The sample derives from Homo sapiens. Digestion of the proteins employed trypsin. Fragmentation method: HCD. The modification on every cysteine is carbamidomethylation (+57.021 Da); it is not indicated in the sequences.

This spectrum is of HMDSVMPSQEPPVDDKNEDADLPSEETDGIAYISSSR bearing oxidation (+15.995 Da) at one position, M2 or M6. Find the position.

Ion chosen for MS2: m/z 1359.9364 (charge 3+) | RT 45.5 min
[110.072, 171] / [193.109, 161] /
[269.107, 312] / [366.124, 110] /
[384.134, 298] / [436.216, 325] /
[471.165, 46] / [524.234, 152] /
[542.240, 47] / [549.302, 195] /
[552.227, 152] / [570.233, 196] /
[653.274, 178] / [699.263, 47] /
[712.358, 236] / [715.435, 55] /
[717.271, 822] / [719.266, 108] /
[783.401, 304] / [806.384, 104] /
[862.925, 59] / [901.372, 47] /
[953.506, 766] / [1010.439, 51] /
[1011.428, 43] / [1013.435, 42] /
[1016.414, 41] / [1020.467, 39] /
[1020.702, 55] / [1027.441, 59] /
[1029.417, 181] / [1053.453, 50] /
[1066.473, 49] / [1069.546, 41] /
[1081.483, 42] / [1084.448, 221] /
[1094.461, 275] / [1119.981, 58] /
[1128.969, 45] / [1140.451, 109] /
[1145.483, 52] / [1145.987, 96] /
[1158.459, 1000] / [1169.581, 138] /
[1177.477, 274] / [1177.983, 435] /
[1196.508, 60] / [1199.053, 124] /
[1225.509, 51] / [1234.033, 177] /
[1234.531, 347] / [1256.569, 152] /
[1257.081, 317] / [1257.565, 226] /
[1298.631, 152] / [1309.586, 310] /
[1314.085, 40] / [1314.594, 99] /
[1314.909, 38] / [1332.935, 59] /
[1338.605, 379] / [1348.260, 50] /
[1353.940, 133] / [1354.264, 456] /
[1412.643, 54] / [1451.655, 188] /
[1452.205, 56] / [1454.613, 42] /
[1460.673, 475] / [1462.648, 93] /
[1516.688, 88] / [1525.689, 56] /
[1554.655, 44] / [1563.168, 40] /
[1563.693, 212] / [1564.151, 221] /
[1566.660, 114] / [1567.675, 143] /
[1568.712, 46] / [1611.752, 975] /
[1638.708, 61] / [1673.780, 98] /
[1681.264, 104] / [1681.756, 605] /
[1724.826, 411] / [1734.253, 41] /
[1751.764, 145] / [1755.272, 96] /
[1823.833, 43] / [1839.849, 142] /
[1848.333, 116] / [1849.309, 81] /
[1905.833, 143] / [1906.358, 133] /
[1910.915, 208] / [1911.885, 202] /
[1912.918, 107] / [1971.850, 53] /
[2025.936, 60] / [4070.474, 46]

There is a fit between b2 at 269.107, b3 at 384.134 and b5 at 570.233 and M6, and none between b2 at 269.107, b3 at 384.134 and b5 at 570.233 and M2. The location is M6: HMDSVM[Oxidation]PSQEPPVDDKNEDADLPSEETDGIAYISSSR.

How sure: 99%
Assigned peaks:
436.216,y4
549.302,y5
712.358,y6
783.401,y7
953.506,y9
1169.581,y11
1298.631,y12
1611.752,y15
806.384,y15²⁺
1724.826,y16
862.925,y16²⁺
1839.849,y17
1910.915,y18
2025.936,y19
1199.053,y22²⁺
1256.569,y23²⁺
1314.085,y24²⁺
1460.673,y27²⁺
1681.264,y31²⁺
269.107,b2
384.134,b3
471.165,b4
570.233,b5
717.271,b6
1029.417,b9
1158.459,b10
1451.655,b13
1566.660,b14
1084.448,b19²⁺
1119.981,b20²⁺
1177.477,b21²⁺
1234.033,b22²⁺
1563.168,b28²⁺
1516.688,y28-NH3²⁺
366.124,b3-H2O
552.227,b5-H2O
653.274,b6-CH4SO
699.263,b6-H2O
1094.461,b10-CH4SO
1140.451,b10-H2O
1905.833,b17-H2O
1225.509,b22-NH3²⁺
1554.655,b28-NH3²⁺
542.240,a5
1338.605,precursor-CH4SO³⁺
1353.940,precursor-H2O³⁺
1354.264,precursor-NH3³⁺
524.234,int. PPVDD
110.072,Imm-H
1177.983,b21²⁺+i
1234.531,b22²⁺+i
1257.081,y23²⁺+i
1314.594,y24²⁺+i
1567.675,b14+i